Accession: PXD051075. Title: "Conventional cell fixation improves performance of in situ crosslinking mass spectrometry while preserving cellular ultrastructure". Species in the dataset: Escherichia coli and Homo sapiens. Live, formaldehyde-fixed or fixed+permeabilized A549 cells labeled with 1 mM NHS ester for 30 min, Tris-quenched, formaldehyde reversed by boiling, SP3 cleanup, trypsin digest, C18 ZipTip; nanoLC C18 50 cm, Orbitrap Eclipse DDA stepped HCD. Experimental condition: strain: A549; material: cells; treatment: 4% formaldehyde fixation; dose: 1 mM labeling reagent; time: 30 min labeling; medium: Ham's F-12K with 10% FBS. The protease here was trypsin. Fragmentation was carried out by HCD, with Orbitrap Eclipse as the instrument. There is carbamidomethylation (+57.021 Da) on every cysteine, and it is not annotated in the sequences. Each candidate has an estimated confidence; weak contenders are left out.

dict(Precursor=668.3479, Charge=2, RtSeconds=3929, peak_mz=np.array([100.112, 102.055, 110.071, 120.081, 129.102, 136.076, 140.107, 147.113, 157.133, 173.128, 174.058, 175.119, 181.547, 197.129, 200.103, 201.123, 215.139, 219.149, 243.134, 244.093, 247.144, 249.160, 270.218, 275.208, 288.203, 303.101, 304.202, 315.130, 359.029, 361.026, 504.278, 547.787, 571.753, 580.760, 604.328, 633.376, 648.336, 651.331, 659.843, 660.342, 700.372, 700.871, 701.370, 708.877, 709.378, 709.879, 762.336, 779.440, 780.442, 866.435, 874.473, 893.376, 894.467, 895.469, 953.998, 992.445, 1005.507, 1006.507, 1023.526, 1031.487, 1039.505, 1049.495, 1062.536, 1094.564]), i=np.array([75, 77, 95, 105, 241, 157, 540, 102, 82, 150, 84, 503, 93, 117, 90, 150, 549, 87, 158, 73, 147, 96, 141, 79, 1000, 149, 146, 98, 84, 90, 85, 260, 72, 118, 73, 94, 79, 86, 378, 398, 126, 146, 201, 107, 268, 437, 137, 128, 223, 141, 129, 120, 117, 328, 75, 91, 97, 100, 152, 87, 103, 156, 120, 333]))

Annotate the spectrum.
288.203 [y_2], 215.139 [a_2], 175.119 [y_1], 243.134 [b_2], 779.440 [y_6], 894.467 [y_7], 120.081 [immonium F], 1006.507 [y_8-17 isotope], 315.130 [int(AQD)], 1005.507 [y_8-17], 504.278 [y_4], 102.055 [a_1]

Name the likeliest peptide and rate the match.
1. EIAQDFKTDLR, almost certain

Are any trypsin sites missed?
n = 1; after K7.

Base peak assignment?
m/z: 288.203 | Ion: y_2 | Description: the last 2 residues (LR), charge 1+

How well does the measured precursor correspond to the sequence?
Calculated m/z 668.3488 implies an error of -1.3 ppm.